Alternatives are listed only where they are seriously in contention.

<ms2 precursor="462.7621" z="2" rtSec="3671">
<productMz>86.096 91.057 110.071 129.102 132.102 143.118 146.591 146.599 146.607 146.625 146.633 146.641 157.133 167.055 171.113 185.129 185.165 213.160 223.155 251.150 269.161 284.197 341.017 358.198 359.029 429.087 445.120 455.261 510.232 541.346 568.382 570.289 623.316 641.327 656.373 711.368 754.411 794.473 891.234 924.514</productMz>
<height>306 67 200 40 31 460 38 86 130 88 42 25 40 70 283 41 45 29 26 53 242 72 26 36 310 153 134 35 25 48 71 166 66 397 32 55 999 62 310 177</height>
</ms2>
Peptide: AVLADSVHL (0.99)
Mods: none | Explained intensity: 66% | Bonds covered: 6 of 8 | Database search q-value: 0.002 | Taxon: Homo sapiens | Residues the ladder does not order: A1-V2, S6-V7
Assigned peaks:
- y7, 754.411
- a2, 143.118
- y6, 641.327
- imm. L/I, 86.096
- b2, 171.113
- y2, 269.161
- imm. H, 110.071
- parent, 924.514
- y5, 570.289
- b3, 284.197
- y6-H2O, 623.316
- y2-H2O, 251.150
- internal VL-CO, 185.165
- internal LA, 185.129
- internal LA-CO, 157.133
- y4, 455.261
- y1, 132.102
- internal VL, 213.160

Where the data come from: Sample origin: Homo sapiens. A protease was not used on the sample before the peptides were measured. Acquisition was done on Orbitrap Fusion.